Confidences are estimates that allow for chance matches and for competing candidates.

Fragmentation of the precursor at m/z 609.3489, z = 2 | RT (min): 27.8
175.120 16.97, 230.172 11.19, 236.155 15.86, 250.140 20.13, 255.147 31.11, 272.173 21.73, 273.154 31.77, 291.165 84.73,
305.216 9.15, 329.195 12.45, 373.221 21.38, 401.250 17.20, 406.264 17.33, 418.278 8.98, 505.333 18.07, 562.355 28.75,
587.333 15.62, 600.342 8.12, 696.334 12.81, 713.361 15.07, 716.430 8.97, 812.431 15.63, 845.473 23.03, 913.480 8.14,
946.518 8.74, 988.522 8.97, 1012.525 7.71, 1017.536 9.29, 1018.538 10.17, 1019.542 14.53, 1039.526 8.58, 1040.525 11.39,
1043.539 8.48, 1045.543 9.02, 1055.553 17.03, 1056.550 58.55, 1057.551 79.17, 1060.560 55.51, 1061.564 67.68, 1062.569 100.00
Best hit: [+304.2071]-TVGPGETPR (99%)
Modified residues: a TMTpro tag on the N-terminus
Theoretical neutral mass: 1216.6736 Da
Species: Mus musculus
Precursor neutral mass: 1216.683 Da
Order not fixed by the main ion series: P4-G5
Labelled peaks:
y2-NH3 255.147
b3 562.355
b6 845.473
y2 272.173
y3 373.221
b2 505.333
b1 406.264
y1 175.120
y8 812.431
y7 713.361
y7-NH3 696.334
whole tag 305.216
b5 716.430
b7 946.518
parent-H2O 2+ 600.342

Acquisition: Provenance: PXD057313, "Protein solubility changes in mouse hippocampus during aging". The biological material was derived from Mus musculus. The sample: run type: fraction series; material: hippocampus; fraction: 27. Enzymatic digestion was performed using trypsin. Instrument: Orbitrap Exploris 480; fragmentation: HCD.